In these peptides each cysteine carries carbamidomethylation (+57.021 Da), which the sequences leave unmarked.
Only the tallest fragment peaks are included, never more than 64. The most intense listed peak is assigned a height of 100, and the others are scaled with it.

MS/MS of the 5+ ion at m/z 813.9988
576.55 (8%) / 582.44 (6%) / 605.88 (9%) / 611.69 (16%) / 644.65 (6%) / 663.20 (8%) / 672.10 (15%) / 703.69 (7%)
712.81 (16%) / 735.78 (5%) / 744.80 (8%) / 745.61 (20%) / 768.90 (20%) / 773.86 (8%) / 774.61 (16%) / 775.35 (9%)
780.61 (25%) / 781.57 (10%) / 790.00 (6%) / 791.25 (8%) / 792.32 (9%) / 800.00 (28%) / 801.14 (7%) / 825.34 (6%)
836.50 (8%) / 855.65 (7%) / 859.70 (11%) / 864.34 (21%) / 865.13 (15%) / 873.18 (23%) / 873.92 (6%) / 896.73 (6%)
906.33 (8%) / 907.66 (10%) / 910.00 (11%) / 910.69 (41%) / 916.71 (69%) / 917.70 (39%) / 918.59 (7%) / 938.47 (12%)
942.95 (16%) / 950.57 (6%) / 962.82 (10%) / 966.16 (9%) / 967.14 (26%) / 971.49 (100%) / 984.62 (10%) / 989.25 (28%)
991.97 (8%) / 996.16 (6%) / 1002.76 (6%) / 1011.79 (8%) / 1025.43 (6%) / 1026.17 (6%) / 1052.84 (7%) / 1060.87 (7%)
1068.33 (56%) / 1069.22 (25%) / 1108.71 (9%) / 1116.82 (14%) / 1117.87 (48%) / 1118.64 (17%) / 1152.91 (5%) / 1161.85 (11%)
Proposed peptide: LANEGFYDGLTFHRVIPGFVSQGGCPHGTGTGGPGYTIK as its M+1 isotope, 0.20; LANEGFYDGLTFHRVIPGFVSQ[+0.9840]GGCPHGTGTGGPGYTIK, 0.10; none of these, 0.70
Observed mass: 4064.958 Da (M+1 peak)
Assignments (top candidate): b20^3+ = 745.61, y8-17 = 775.35, y16^2+ = 780.61, y8 = 792.32, y19^2+ = 916.71, y10 = 950.57, y20^2+ or b17^2+ = 966.16, b19^2+ or y22^2+ = 1068.33, y12 or b20-18^2+ = 1108.71, y23^2+ = 1116.82, b20^2+ = 1117.87

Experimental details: Sample origin: Bacillus subtilis subsp. subtilis str. 168. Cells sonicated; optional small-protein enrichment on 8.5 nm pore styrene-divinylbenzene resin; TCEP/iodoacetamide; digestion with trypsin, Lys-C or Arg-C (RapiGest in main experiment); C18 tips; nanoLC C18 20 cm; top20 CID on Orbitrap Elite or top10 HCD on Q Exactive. Experimental condition: strain: 168 trp+; material: cells (intracellular proteins); extract: Lys-C digest; method: LTQ Orbitrap Elite, CID. Protein digestion was performed with trypsin. Fragmentation = CID. Low-resolution MS/MS; allow 0.5 m/z on fragment masses.